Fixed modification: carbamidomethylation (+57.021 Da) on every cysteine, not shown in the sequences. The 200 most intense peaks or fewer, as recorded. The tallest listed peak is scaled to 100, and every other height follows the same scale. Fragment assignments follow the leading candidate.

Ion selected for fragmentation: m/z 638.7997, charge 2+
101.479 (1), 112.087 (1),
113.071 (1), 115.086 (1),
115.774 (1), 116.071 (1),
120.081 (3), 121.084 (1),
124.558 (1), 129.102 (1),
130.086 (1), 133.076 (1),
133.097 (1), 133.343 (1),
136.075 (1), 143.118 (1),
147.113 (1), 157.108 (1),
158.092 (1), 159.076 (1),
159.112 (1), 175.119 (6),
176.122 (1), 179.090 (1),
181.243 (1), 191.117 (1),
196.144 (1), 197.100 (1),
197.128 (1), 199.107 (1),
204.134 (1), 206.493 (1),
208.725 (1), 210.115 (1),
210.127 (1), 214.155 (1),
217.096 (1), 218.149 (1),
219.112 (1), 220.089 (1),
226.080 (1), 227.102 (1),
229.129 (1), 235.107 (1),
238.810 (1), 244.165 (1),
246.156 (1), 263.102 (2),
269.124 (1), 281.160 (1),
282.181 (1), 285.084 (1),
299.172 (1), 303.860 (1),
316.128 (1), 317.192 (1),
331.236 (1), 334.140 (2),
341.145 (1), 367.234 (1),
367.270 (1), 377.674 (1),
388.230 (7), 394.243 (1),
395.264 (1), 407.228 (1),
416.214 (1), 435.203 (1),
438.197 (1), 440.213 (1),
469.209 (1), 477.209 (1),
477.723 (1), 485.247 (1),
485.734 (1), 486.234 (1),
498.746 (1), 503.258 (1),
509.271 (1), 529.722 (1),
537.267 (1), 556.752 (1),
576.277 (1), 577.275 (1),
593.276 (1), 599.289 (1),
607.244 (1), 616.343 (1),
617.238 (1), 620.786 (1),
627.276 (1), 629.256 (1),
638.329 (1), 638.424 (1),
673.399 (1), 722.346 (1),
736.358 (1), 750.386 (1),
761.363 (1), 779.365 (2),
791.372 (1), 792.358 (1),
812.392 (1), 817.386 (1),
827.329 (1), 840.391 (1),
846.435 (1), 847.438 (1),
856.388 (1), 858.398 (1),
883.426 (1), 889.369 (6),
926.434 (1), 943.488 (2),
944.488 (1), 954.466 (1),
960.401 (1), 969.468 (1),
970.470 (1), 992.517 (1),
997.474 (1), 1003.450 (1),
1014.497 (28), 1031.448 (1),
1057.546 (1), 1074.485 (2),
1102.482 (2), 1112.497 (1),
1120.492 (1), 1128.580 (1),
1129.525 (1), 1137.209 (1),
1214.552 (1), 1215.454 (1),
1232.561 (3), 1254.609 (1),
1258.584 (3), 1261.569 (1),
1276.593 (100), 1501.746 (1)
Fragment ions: no ion series assigned
Match: no confident match
Measured neutral mass: 1275.585 Da

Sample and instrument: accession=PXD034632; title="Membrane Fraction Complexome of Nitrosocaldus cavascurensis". Sample organism: Candidatus Nitrosocaldus cavascurensis. Experimental condition: material: cell membrane fraction; medium: freshwater medium with 1 mM ammonium chloride and 1 mM pyruvate; setting: bioreactor batch culture at 68 °C, pH 7.0; extract: n-dodecyl-beta-D-maltoside solubilized membrane proteins, blue-native PAGE gel bands. Enzyme used for proteolysis: trypsin. Spectra from Q Exactive HF. Fragment m/z values are singly charged equivalents where a charge could be assigned, and as recorded otherwise.